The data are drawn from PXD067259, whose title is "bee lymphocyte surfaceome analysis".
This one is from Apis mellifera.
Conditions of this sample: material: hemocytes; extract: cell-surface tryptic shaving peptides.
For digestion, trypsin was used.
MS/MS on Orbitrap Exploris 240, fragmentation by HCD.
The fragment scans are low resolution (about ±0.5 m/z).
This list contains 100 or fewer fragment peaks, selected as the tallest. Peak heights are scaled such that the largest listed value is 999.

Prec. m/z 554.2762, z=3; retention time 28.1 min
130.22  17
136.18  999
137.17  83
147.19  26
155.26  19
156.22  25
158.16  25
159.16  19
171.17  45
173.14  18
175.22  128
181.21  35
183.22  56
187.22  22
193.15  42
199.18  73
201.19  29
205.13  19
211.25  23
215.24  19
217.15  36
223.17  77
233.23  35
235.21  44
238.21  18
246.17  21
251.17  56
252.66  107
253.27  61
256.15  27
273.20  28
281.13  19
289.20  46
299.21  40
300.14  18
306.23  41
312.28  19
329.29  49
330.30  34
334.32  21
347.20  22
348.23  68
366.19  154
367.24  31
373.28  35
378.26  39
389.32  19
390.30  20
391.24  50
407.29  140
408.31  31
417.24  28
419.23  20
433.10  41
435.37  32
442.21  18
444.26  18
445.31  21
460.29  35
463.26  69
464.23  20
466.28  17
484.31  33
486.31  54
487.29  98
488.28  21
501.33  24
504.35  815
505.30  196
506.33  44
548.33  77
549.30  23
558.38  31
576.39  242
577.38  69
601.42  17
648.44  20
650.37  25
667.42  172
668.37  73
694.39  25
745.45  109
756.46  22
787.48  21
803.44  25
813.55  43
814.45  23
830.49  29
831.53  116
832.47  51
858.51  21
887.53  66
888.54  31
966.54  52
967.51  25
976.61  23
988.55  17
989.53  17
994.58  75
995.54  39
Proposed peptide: LDHPIPTGYYPTMR (99%)
Modifications: none
Molecular formula: C76H113N19O21S
Share of listed intensity explained: 65%
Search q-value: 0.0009
Order not fixed by the main ion series: L1-H3
Fragment matches: 175.22: y_1 | 306.23: y_2 | 407.29: y_3 | 504.35: y_4 | 252.66: y_4++ | 667.42: y_5 | 830.49: y_6 | 887.53: y_7 | 988.55: y_8 | 648.44: y_11++ | 366.19: b_3 | 463.26: b_4 | 576.39: b_5 | 831.53: b_8 | 994.58: b_9 | 158.16: y_1-NH3 | 487.29: y_4-NH3 | 650.37: y_5-NH3 | 348.23: b_3-H2O | 445.31: b_4-H2O | 558.38: b_5-H2O | 976.61: b_9-H2O | 201.19: a_2 | 136.18: imm. Y | 367.24: b_3 isotope | 408.31: y_3 isotope | 464.23: b_4 isotope | 488.28: y_4-NH3 isotope | 505.30: y_4 isotope | 577.38: b_5 isotope | 668.37: y_5 isotope | 832.47: b_8 isotope | 888.54: y_7 isotope | 995.54: b_9 isotope